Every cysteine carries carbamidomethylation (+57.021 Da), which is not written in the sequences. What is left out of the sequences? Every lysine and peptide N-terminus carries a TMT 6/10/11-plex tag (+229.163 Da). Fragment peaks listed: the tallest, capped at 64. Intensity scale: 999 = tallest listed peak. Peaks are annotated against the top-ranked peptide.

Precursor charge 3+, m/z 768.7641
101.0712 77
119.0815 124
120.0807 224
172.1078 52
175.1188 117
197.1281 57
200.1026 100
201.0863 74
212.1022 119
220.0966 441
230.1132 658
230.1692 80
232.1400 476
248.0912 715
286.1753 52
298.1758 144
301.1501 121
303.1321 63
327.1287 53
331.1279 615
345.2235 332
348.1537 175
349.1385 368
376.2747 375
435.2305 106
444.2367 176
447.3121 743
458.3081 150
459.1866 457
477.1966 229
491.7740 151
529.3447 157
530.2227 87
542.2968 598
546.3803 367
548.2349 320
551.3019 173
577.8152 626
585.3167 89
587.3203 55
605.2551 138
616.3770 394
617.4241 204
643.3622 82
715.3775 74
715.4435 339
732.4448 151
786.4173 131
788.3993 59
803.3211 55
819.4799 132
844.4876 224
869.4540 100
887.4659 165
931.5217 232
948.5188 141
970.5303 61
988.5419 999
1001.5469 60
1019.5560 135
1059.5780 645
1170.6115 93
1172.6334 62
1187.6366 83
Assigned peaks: 376.2747 y1 | 447.3121 y2 | 546.3803 y3 | 732.4448 y5 | 819.4799 y6 | 948.5188 y7 | 1019.5560 y8 | 715.3775 b5 | 786.4173 b6 | 887.4659 b7 | 1172.6334 b10 | 1001.5469 y8-H2O | 869.4540 b7-H2O | 286.1753 internal ATL | 230.1692 tag ion
Assignment: AADLDATLTALAESDAVAK
Assignment confidence: near certain
Modifications: only the fixed ones
Chemical formula: C94[13C]8H172N22[15N]2O35
Precursor mass error: +3.4 ppm
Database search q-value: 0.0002
Measured neutral mass: 2303.270 Da
Stretches of unproven order: A1-D5, L8-A10, D15-A16

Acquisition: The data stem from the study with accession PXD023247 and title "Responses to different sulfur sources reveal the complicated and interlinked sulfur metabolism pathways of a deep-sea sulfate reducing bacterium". The sample was sourced from Oceanidesulfovibrio marinus. Protein cleavage by trypsin. Spectra from Q Exactive Plus, fragmentation method HCD.